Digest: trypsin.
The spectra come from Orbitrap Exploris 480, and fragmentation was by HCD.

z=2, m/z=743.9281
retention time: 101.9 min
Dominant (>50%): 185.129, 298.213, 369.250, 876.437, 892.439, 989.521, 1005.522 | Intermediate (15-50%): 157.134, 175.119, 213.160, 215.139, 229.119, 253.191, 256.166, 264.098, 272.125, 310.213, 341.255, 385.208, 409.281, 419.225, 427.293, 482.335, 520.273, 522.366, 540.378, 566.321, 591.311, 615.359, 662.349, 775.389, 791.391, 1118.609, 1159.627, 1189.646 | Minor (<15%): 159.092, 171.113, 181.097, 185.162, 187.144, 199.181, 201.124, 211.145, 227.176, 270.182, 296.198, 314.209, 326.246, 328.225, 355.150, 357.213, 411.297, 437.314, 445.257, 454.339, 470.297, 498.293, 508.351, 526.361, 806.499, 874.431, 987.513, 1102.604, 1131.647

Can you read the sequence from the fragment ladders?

A precursor at m/z 743.9281 with charge 2+ means a neutral mass of 1485.842 Da.

y series read C-terminus first; origin at water plus a proton (19.018):
y ion 419.225: +400.207 = residues left unassigned
y ion 520.273: +101.048 = T
y ion 591.311: +71.038 = A
y ion 662.349: +71.038 = A
y ion 791.391: +129.042 = E
y ion 892.439: +101.048 = T
y ion 1005.522: +113.083 = L/I
y ion 1118.609: +113.087 = L/I
y ion 1189.646: +71.037 = A
Remainder from the last y ion to MH+: 297.20 = residues left unassigned

b fragments, read from the N-terminus, starting with one proton (1.007):
b2 185.129: +184.122 = a gap that may be A + L/I (this step gives no order)
b3 298.213: +113.084 = L/I
b4 369.250: +71.037 = A
b5 482.335: +113.085 = L/I

Result: <184.122>LALLTEAAT<400.207>, incomplete where a mass is shown. Leu and Ile weigh the same, so both are written L.

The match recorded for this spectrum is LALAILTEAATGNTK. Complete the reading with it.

184.122 Da is LA, whose residues add up to 184.121.
400.207 Da is GNTK, whose residues add up to 400.207.
Its calculated mass is 1485.840 Da, and the precursor gives 1485.842.

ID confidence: 99%
Interpreted peaks: {"157.134": "a(2)", "185.129": "b(2)", "187.144": "internal LT-CO", "199.181": "internal IL-CO", "215.139": "internal LT", "227.176": "internal IL", "256.166": "internal ALA", "272.125": "internal EAA", "298.213": "b(3)", "310.213": "internal ILT-H2O", "328.225": "internal ILT", "341.255": "a(4)", "369.250": "b(4)", "411.297": "internal LAIL", "419.225": "y(4)", "454.339": "a(5)", "482.335": "b(5)", "520.273": "y(5)", "591.311": "y(6)", "662.349": "y(7)", "791.391": "y(8)", "874.431": "y(9)-H2O", "892.439": "y(9)", "987.513": "y(10)-H2O", "1005.522": "y(10)", "1118.609": "y(11)", "1189.646": "y(12)"}